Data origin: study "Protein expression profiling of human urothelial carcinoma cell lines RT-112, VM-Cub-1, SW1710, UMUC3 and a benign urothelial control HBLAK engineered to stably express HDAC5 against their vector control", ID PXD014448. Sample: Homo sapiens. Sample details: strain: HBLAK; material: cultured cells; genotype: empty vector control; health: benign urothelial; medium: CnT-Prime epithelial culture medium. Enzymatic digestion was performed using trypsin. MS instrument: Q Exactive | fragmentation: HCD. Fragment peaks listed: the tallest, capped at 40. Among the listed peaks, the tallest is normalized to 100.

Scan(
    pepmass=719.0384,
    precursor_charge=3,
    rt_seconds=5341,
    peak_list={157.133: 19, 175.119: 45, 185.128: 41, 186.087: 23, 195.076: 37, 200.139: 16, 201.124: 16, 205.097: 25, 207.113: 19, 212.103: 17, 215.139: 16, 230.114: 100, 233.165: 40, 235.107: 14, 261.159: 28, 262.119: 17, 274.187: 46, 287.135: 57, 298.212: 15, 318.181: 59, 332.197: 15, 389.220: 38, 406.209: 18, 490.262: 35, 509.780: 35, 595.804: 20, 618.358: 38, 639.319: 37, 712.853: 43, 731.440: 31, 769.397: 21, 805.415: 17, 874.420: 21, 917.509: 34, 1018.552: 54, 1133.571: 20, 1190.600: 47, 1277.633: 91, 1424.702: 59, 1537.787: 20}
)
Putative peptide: TQGFLALFSGDTGEIKSEVR
P(correct): 0.99
Competing matches: none in contention
Modified residues: none; Monoisotopic mass: 2154.0957 Da; Intensity explained: 88%; Backbone bonds with an ion: 14 of 19; Species: Homo sapiens; Precursor neutral mass: 2154.093 Da
Matched peaks:
157.13,internal-LA-CO
175.12,y1
185.13,internal-LA
186.09,internal-QG
205.10,internal-GF
207.11,internal-FS-CO
212.10,b2-H2O
230.11,b2
233.17,internal-FL-CO
235.11,internal-FS
261.16,internal-FL
274.19,y2
287.14,b3
298.21,internal-LAL
318.18,internal-GFL
332.20,internal-FLA
389.22,internal-GFLA
490.26,y4
509.78,y9++
595.80,y11++
618.36,y5
639.32,y12++
712.85,y13++
731.44,y6
769.40,y14++
917.51,y8
1018.55,y9
1133.57,y10
1190.60,y11
1277.63,y12
1424.70,y13
1537.79,y14